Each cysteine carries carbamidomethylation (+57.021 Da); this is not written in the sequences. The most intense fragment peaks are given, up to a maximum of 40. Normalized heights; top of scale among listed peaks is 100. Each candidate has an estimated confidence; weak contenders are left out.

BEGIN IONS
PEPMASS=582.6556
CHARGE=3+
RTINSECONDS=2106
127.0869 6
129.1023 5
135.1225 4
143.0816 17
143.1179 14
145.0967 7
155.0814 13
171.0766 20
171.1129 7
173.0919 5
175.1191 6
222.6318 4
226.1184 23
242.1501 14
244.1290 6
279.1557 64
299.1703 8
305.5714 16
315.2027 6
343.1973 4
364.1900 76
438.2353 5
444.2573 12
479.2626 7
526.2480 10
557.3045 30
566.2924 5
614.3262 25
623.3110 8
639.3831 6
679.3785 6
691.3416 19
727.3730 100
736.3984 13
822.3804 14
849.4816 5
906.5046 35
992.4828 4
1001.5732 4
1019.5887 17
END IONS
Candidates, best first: {"GLLGP[+15.9949]KGPP[+15.9949]GIP[+15.9949]GP[+15.9949]P[+15.9949]GVR": "30%"}
Precursor neutral mass: 1744.945 Da
Peak labels:
* 175.1191 = y(1)
* 444.2573 = y(4)
* 222.6318 = y(4)(2+)
* 557.3045 = y(5)
* 279.1557 = y(5)(2+)
* 614.3262 = y(6)
* 727.3730 = y(7)
* 364.1900 = y(7)(2+)
* 171.1129 = b(2)
* 639.3831 = b(7)
* 849.4816 = b(9)
* 906.5046 = b(10)
* 1019.5887 = b(11)
* 1001.5732 = b(11)-18
* 143.1179 = a(2)
* 127.0869 = int. GP-28
* 143.0816 = int. GP[+15.9949]-28
* 155.0814 = int. GP
* 171.0766 = int. GP[+15.9949]
* 242.1501 = int. P[+15.9949]K
* 299.1703 = int. GP[+15.9949]K
* 566.2924 = int. P[+15.9949]KGPP[+15.9949]G

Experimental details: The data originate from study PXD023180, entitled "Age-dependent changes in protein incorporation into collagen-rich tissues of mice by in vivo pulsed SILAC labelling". The sample was sourced from Mus musculus. Sample conditions: treatment: pulsed SILAC heavy lysine diet. The digesting enzyme was trypsin. Note that fragmentation was by HCD.